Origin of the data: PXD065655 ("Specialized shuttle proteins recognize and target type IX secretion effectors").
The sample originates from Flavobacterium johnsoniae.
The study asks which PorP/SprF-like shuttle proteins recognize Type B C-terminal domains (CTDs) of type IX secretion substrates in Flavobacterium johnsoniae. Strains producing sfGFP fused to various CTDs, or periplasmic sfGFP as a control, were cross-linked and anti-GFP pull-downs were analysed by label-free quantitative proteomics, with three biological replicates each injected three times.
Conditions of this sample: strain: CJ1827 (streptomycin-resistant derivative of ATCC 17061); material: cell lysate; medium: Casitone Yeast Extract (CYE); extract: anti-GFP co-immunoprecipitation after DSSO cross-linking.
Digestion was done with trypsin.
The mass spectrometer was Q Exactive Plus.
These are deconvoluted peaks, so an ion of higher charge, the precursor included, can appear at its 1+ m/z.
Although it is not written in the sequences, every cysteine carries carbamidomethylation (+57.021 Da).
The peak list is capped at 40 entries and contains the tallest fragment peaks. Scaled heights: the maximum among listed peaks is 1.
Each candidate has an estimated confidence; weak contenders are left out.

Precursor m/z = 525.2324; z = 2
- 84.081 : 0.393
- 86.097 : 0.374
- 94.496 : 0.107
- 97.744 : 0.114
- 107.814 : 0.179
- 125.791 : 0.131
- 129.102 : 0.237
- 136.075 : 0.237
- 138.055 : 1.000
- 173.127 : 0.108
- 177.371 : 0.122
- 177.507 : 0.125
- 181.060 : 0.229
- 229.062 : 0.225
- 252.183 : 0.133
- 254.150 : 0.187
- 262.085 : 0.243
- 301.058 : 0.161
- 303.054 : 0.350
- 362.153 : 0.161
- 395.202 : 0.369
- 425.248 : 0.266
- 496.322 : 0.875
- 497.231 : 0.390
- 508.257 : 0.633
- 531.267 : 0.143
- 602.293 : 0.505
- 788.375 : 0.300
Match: NM[Oxidation]WANNAGR
How sure: 0.90
Elemental formula: C42H64N16O14S | Calculated monoisotopic mass: 1048.4509 Da | Mass error: -0.6 ppm | Species: Flavobacterium johnsoniae | Order taken from the database: N1-M2, N5-R9
Peak annotations: [(531.267, "y5"), (602.293, "y6"), (788.375, "y7"), (262.085, "b2")]